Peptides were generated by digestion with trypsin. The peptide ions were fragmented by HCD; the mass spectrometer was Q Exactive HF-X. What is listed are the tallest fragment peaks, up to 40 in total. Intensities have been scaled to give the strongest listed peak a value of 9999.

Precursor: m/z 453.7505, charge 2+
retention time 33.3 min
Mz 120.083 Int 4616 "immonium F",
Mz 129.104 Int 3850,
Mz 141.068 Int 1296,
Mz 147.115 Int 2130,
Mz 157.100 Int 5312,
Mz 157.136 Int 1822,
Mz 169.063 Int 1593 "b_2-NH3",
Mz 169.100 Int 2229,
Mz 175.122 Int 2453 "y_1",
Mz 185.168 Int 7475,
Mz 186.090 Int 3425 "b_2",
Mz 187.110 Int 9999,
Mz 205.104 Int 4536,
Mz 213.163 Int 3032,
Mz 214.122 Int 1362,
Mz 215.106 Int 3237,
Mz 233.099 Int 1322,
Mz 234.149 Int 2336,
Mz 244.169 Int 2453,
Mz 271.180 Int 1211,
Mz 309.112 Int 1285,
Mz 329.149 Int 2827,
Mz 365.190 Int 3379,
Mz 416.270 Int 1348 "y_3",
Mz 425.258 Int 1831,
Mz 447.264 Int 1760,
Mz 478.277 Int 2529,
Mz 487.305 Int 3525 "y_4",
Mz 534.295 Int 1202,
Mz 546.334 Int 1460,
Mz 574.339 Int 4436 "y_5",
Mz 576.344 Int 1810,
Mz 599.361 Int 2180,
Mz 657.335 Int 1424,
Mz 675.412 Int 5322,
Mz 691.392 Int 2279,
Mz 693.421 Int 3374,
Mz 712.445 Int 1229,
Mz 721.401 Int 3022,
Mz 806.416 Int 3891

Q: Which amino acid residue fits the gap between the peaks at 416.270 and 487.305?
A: Delta = 71.035; match: alanine (A) (residue mass 71.037).

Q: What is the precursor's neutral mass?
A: The value is 905.486 Da, the product of (m/z − 1.00728) and 2.

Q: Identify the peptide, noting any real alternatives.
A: ANFSAIQR - good
Apparently also in the isolation window: VDNVIMSK, 2+, precursor 453.24. Ions: y_1 147.12, b_2 215.11, y_2 234.15, b_3 329.15, y_3 365.19, y_4 478.28, y_6 691.39, y_7 806.42